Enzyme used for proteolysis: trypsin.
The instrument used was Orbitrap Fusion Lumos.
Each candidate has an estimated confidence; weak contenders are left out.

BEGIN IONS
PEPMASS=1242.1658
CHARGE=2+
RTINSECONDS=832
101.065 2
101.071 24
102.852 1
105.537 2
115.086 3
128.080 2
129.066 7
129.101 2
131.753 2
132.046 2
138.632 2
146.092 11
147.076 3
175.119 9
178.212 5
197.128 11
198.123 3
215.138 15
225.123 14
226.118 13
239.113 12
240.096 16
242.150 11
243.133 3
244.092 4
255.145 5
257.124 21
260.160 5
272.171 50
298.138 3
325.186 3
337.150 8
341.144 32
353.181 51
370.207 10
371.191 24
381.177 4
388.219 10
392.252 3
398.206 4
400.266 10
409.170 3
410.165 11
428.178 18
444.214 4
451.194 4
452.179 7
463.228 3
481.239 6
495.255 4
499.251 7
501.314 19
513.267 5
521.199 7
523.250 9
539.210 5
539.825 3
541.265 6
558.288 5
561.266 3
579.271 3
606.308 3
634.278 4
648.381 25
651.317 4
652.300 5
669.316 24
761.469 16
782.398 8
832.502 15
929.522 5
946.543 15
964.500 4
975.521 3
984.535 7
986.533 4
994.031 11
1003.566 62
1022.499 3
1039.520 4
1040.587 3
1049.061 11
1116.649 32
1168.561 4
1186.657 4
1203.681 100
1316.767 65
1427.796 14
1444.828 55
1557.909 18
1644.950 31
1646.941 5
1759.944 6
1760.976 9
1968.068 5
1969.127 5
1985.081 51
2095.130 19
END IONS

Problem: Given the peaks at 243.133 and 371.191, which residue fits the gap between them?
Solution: The gap equals 128.058 and corresponds to glutamine (Q), which has a residue mass of 128.059.

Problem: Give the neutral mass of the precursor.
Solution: 2482.317 Da = 2 × (m/z − 1.00728).

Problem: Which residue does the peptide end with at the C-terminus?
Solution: R (arginine).

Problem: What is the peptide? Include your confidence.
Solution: ELQQPQDSLQLSLGNALFTKPR
Match confidence: almost certain

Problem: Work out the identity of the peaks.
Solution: 175.119 = y1; 272.171 = y2; 400.266 = y3; 501.314 = y4; 648.381 = y5; 761.469 = y6; 832.502 = y7; 946.543 = y8; 1003.566 = y9; 1116.649 = y10; 1203.681 = y11; 1316.767 = y12; 1444.828 = y13; 1557.909 = y14; 1644.950 = y15; 1985.081 = y18; 243.133 = b2; 371.191 = b3; 499.251 = b4; 255.145 = y2-17; 929.522 = y8-17; 986.533 = y9-17; 1186.657 = y11-17; 1427.796 = y13-17; 1968.068 = y18-17; 984.535 = y18-17^2; 2095.130 = y19-18; 225.123 = b2-18; 353.181 = b3-18; 481.239 = b4-18; 579.271 = b5-17; 215.138 = a2; 198.123 = internal QP-28; 226.118 = internal QP; 242.150 = internal LQ; 244.092 = internal QD; 257.124 = internal QQ; 341.144 = internal PQD; 370.207 = internal LQQ; 428.178 = internal PQDS; 541.265 = internal PQDSL; 669.316 = internal PQDSLQ; 101.071 = Imm-Q

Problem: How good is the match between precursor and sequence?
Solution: The theoretical m/z is 1242.1663, which gives an error of -0.4 ppm.

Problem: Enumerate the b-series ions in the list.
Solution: b2, b3 and b4.